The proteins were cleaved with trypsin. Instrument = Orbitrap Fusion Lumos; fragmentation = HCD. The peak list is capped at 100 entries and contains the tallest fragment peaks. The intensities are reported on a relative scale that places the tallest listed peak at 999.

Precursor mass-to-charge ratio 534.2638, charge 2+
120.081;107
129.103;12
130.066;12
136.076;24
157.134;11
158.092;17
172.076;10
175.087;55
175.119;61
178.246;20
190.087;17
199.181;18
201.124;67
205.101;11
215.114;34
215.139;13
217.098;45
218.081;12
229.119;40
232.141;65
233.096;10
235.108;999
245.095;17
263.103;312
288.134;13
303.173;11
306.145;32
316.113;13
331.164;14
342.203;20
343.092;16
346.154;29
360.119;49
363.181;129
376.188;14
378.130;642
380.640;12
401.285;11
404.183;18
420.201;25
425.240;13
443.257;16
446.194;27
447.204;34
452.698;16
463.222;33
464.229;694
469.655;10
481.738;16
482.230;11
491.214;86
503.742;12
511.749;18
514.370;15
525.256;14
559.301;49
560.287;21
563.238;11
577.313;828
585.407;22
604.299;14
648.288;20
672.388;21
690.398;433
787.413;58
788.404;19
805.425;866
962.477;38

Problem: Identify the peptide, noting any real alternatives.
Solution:
  DFDLLTMGR - firm, 99%

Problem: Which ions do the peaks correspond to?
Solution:
m/z 175.12: y1
m/z 232.14: y2
m/z 363.18: y3
m/z 464.23: y4
m/z 577.31: y5
m/z 690.40: y6
m/z 805.43: y7
m/z 263.10: b2
m/z 378.13: b3
m/z 491.21: b4
m/z 604.30: b5
m/z 158.09: y1-NH3
m/z 215.11: y2-NH3
m/z 346.15: y3-NH3
m/z 447.20: y4-NH3
m/z 559.30: y5-H2O
m/z 560.29: y5-NH3
m/z 672.39: y6-H2O
m/z 787.41: y7-H2O
m/z 788.40: y7-NH3
m/z 245.10: b2-H2O
m/z 360.12: b3-H2O
m/z 235.11: a2
m/z 463.22: a4
m/z 525.26: parent-H2O^2
m/z 201.12: internal DL-CO
m/z 205.10: internal TM-CO
m/z 215.14: internal LT
m/z 229.12: internal DL
m/z 233.10: internal TM
m/z 342.20: internal DLL
m/z 376.19: internal FDL
m/z 120.08: Imm-F

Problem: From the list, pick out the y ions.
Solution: y1, y2, y3, y4, y5, y6 and y7.

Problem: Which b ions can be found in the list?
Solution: b2, b3, b4 and b5.

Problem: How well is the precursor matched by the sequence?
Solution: The computed m/z is 534.2631; the error is therefore +1.2 ppm.

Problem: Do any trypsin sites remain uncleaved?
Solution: Count: 0.